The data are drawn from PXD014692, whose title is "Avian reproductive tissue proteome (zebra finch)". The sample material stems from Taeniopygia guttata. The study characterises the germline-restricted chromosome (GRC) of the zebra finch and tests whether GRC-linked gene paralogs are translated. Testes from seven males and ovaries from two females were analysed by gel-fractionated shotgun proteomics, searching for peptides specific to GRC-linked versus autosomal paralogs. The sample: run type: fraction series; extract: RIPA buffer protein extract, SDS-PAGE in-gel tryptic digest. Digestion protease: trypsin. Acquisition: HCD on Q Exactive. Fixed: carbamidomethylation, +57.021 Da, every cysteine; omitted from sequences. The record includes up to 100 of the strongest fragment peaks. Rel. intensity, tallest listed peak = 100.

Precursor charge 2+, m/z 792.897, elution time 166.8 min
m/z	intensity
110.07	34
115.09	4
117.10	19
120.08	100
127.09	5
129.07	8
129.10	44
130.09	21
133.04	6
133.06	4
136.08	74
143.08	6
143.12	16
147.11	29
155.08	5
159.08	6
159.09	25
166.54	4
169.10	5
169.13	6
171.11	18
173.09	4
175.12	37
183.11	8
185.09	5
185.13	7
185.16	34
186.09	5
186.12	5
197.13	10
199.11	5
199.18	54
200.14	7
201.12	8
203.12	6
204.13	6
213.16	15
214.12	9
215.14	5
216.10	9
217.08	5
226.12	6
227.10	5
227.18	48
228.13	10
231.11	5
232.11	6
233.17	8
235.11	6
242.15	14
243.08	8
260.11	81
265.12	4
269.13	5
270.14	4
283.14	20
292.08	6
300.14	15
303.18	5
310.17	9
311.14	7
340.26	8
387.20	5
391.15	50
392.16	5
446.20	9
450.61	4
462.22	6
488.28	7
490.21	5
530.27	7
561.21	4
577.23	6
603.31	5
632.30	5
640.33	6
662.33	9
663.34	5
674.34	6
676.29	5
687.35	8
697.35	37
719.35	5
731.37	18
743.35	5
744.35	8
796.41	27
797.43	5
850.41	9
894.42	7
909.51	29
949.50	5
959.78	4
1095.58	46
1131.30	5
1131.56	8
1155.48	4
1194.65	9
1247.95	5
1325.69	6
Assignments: 147.11 is y1, 310.17 is y2, 640.33 is y6, 697.35 is y7, 796.41 is y8, 909.51 is y9, 1095.58 is y10, 1194.65 is y11, 1325.69 is y12, 663.34 is y12++, 260.11 is b2, 391.15 is b3, 490.21 is b4, 676.29 is b5, 129.10 is y1-H2O, 130.09 is y1-NH3, 232.11 is a2, 462.22 is a4, 214.12 is int VGG, 577.23 is int CMVW, 133.04 is imm. C(cam), 136.08 is imm. Y, 159.09 is imm. W
Best hit: VCMVWIVGGSSVYK (99%)
PTMs: only the fixed ones; Calculated mass: 1583.7840 Da; Cleavages seen: 9 of 13; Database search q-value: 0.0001; Species: Taeniopygia guttata; Measured neutral mass: 1583.779 Da; Residues whose order the peaks leave open: V1-C2, G9-V12